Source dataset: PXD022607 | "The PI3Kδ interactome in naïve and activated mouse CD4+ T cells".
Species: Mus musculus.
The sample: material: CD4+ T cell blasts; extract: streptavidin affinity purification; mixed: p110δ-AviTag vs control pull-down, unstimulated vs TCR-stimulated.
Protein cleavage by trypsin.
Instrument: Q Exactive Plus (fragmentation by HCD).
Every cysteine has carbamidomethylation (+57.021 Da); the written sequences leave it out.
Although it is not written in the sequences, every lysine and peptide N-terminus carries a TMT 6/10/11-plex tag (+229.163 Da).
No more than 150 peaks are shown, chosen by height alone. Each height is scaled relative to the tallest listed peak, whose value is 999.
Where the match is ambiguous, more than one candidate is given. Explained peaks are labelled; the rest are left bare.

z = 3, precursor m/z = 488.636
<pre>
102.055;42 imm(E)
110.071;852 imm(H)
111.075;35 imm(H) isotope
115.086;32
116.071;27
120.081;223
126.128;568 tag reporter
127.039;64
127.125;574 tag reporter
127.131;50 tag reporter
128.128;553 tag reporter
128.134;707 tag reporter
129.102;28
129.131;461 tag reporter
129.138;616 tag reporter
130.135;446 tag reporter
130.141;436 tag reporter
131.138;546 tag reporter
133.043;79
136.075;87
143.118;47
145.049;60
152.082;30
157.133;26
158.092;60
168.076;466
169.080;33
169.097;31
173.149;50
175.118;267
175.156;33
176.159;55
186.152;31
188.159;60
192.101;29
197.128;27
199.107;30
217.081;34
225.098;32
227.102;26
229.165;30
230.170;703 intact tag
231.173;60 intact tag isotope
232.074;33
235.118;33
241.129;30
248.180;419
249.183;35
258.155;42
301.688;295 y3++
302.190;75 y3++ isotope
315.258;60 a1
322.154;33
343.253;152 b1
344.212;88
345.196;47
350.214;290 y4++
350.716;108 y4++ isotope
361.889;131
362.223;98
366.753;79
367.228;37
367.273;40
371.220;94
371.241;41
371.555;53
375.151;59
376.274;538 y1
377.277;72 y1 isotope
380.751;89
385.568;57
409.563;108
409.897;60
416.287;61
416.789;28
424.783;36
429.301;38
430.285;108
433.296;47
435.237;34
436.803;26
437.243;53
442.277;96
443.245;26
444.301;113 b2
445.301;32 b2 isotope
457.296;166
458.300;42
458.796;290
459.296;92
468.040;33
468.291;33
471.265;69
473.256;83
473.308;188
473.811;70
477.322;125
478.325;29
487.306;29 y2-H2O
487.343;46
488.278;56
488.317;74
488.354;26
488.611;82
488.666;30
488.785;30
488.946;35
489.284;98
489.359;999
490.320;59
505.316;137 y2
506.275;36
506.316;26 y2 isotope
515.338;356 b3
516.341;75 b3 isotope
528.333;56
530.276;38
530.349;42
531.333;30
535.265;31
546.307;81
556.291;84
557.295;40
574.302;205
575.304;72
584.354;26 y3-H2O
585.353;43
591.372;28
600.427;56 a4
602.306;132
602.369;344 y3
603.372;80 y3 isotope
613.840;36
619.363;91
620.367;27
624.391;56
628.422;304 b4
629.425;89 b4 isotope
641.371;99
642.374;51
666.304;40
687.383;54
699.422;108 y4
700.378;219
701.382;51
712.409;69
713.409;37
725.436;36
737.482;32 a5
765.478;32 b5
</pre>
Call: LTALHPPEK
Confidence: 0.99
Alternative assignments: none close
Modifications: only the fixed ones | Theoretical neutral mass: 1462.8913 Da | Bonds covered: 8 of 8 | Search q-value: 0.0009